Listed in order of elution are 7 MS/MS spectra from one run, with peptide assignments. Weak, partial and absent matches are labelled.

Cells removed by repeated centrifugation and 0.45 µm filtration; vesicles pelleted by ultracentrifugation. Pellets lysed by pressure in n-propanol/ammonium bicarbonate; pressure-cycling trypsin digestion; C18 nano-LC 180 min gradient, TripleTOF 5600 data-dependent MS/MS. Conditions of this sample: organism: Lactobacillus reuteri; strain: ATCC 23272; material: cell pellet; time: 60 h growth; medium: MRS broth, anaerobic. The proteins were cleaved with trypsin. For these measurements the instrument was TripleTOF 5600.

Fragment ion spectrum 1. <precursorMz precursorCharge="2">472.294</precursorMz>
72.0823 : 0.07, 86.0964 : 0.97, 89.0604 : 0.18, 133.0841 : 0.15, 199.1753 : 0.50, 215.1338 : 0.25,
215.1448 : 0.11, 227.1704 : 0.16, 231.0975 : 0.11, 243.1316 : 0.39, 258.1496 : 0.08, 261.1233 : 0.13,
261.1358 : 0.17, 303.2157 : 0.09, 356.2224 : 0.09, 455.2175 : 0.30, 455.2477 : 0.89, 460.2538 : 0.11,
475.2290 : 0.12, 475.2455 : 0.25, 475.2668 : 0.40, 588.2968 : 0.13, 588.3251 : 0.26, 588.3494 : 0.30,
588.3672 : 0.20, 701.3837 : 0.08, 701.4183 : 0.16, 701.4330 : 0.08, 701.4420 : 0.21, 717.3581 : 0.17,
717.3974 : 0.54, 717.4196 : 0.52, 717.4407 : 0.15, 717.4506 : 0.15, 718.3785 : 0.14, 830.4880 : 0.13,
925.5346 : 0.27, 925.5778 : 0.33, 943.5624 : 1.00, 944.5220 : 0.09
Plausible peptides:
1. LEIGLSLAK (0.75)
Fragment assignments: immonium L/I (86.0964), a2 (215.1338), b2 (243.1316), y6 (588.3672), y7 (701.4420), y8 (830.4880), p (943.5624)

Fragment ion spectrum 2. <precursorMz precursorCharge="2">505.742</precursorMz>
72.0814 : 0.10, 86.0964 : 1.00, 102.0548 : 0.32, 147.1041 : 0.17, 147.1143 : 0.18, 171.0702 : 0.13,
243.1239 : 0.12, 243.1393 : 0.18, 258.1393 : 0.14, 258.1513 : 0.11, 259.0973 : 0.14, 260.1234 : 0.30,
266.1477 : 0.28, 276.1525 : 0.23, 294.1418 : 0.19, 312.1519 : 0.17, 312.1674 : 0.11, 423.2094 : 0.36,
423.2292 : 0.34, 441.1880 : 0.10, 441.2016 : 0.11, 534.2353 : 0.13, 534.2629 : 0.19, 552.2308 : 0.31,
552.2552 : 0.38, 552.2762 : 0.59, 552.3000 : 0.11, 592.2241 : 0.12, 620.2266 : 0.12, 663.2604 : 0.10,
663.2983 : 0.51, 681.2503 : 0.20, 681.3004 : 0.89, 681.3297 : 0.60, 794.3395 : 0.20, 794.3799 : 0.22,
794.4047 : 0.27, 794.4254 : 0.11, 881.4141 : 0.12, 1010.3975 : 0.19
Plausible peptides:
1. ESLEEFEK (0.98)
From protein: GatB/Yqey domain protein (Lreu_0729, A5VJG9); Position in protein: 62-69; Order taken from the database: none
Fragment assignments: immonium L/I (86.0964), a1 (102.0548), y1 (147.1143), y2-H2O (258.1393), EE internal (259.0973), y2 (276.1525), b3-H2O (312.1519), y3 (423.2292), y7++ (441.2016), y4-H2O (534.2629), y4 (552.2762), y5-H2O (663.2983), y5 (681.3004), y6 (794.4047), y7 (881.4141)

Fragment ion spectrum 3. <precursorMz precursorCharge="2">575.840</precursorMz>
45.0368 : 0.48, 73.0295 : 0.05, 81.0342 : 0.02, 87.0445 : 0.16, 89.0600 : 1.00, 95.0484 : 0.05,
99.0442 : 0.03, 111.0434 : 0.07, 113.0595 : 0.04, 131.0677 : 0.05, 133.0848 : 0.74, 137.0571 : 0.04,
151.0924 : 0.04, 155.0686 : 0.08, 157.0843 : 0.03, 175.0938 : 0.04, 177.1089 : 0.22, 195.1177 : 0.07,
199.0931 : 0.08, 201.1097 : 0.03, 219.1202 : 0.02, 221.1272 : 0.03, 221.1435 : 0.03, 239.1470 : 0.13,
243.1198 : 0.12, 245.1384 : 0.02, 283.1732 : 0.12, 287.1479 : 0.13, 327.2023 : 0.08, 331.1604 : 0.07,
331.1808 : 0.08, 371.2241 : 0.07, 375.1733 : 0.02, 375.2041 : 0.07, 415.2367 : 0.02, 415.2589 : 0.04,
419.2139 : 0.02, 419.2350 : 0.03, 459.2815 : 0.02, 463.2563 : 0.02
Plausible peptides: none found

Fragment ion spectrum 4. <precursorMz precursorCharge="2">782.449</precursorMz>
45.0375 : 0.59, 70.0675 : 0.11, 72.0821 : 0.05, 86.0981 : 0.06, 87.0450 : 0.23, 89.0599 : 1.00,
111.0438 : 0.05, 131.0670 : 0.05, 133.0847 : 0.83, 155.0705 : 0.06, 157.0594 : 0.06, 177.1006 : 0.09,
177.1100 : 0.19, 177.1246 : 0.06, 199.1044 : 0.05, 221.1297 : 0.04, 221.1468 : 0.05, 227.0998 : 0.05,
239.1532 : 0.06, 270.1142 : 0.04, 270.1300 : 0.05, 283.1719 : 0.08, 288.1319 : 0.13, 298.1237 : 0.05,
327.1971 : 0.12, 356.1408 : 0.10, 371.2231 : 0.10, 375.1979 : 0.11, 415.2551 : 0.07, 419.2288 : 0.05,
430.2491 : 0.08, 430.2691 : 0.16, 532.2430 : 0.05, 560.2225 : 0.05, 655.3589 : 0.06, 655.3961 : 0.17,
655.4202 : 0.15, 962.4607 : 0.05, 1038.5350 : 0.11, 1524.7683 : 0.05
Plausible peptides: unknown

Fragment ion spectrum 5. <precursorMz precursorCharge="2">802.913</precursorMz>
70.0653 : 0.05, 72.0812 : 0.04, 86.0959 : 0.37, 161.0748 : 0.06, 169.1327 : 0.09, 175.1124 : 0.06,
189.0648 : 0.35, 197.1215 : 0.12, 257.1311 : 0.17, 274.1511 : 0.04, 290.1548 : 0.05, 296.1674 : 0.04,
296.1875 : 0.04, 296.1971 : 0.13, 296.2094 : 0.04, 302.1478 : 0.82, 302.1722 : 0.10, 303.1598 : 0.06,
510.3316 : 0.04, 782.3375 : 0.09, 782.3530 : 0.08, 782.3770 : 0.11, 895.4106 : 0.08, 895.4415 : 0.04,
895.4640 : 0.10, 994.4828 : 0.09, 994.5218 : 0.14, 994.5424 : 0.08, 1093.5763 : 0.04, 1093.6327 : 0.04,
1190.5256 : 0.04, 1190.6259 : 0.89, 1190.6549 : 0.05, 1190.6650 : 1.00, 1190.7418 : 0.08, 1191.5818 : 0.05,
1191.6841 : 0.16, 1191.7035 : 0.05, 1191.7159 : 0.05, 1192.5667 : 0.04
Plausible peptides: unknown

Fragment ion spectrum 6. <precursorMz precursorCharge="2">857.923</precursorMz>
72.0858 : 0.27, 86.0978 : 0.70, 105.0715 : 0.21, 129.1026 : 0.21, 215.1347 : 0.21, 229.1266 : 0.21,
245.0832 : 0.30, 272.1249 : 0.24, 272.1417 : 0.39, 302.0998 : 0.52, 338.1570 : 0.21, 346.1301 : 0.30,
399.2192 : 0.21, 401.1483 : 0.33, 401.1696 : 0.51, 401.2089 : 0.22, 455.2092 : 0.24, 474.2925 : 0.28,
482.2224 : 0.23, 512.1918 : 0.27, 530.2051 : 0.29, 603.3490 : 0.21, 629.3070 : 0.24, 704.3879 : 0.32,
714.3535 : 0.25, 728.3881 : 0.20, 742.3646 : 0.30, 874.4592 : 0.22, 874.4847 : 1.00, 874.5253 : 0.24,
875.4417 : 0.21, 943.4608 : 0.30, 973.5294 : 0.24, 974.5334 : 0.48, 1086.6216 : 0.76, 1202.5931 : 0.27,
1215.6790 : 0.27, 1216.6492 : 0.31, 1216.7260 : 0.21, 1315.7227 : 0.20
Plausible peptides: no peptide assigned

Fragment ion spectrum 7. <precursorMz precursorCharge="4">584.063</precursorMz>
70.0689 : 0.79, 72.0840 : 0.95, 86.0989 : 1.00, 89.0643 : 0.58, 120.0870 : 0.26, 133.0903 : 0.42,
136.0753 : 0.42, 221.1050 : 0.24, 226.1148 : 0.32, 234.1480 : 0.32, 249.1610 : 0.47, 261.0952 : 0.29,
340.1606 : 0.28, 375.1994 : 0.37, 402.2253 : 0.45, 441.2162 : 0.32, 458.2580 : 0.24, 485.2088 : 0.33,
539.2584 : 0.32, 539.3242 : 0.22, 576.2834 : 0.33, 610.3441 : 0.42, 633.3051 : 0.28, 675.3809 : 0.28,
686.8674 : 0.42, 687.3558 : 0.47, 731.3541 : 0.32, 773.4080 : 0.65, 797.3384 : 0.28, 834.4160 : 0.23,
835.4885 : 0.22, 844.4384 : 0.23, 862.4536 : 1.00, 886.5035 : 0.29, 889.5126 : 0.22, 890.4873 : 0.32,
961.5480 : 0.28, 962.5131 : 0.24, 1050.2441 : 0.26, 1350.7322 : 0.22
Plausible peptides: unknown